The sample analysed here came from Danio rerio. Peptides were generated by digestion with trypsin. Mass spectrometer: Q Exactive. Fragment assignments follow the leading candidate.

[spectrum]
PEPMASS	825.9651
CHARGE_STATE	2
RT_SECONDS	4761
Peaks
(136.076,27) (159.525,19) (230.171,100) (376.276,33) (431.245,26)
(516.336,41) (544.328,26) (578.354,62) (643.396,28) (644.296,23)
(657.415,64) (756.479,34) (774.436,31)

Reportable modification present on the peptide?
Yes, it carries a TMT 6/10/11-plex tag on the N-terminus and a TMT 6/10/11-plex tag on K11.

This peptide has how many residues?
11 residues long.

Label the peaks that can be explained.
230.17 cleaved tag; 376.28 y1; 431.25 b2; 516.34 a3; 544.33 b3; 578.35 y3; 643.40 b4; 774.44 b5

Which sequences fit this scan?
(tmt)-SNLVMIADAMK(tmt) - 99%

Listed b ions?
b2, b3, b4 and b5.

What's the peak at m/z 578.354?
The peak at m/z 578.354 is assigned to y3, which represents the last 3 residues (AMK), charge 1+.

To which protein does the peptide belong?
Apolipoprotein Bb, tandem duplicate 1 isoform X1 (apobb.1, A0A8M2B7H0), residues 3630 to 3640.